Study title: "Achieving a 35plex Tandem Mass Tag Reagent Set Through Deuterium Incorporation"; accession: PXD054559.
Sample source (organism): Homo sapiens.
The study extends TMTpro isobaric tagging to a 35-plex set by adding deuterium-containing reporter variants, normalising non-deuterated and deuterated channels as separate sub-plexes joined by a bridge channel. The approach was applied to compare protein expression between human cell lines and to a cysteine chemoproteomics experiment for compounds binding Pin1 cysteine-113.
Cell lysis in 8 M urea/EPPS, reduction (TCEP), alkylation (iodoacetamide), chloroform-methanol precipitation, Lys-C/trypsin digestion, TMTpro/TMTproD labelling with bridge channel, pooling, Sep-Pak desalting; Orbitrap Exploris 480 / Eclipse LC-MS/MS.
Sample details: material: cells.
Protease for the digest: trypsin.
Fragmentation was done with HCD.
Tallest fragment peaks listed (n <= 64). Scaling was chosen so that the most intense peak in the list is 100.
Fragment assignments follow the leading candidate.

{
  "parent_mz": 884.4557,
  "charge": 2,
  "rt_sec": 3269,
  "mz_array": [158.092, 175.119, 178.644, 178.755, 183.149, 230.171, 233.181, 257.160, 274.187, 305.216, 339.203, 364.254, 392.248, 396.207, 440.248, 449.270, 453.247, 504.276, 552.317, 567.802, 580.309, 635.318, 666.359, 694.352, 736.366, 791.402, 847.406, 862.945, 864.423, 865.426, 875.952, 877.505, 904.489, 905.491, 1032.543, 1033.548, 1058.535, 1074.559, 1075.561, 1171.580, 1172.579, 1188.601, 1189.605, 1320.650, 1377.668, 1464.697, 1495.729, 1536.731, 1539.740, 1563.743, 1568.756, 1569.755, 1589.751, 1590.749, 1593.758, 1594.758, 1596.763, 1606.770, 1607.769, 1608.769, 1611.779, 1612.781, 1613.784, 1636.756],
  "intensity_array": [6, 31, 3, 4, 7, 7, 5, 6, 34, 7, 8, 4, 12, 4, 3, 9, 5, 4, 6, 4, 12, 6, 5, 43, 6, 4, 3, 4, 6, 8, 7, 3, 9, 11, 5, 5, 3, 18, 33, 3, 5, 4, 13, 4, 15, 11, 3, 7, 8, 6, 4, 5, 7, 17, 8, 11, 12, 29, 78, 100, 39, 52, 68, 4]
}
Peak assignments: b4 694.352 | y2 274.187 | y1 175.119 | y9 1074.559 | b1 392.248 | b3 580.309 | b6 iso1 905.491 | b6 904.489 | b2 449.270 | internal PIQ 339.203 | intact tag 305.216 | prec-NH3^2 875.952 | y7 864.423 | y6 736.366 | y1-NH3 158.092 | y5 635.318 | a3 552.317 | y2-NH3 257.160 | b7 iso1 1033.548 | a4 666.359 | b7 1032.543 | internal NPIQ 453.247 | y4 504.276 | b5 791.402 | y10 1188.601 | a1 364.254 | y10-NH3 1171.580 | y7-NH3 847.406 | internal PIQT 440.248
Ranked matches:
  (+304.21)-SGMNPIQTMTEVR (prob. 99%)
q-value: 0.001
From protein: T-complex protein 1 subunit epsilon (CCT5, P48643)
Position in protein: 466-478
Observed mass: 1766.897 Da
Stretches of unproven order: T10-E11